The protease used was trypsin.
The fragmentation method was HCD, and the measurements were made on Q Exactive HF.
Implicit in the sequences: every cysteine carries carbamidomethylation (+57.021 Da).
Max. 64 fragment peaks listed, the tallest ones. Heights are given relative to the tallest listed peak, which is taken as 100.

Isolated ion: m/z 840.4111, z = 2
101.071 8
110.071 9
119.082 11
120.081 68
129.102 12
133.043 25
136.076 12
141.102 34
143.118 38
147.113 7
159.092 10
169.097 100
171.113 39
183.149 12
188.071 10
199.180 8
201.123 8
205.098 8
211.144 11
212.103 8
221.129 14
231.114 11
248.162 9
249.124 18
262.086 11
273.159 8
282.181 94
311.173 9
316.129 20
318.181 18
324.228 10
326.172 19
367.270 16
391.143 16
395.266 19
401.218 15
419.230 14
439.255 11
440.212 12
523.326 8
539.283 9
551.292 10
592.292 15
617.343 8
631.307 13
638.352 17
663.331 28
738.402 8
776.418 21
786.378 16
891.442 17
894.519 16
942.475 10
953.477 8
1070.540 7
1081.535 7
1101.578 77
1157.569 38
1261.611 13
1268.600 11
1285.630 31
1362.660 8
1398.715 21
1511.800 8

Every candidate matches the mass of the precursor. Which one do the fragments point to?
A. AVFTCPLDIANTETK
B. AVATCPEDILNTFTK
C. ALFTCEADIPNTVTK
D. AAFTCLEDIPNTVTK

A: AVFTCPLDIANTETK. For the b and y ions, the match counts are 14 for A, 4 for B, 2 for C and 2 for D.

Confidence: 0.90
Ion assignments: y1 at 147.113, y2 at 248.162, y5 at 592.292, y6 at 663.331, y7 at 776.418, y8 at 891.442, y10 at 1101.578, y10++ at 551.292, y11 at 1261.611, y11++ at 631.307, y12 at 1362.660, b2 at 171.113, b3 at 318.181, b4 at 419.230, y1-H2O at 129.102, b4-H2O at 401.218, b10-H2O at 1070.540, b12-H2O at 1285.630, a2 at 143.118, internal PLD at 326.172, internal PLDI at 439.255, imm. F at 120.081, imm. C(cam) at 133.043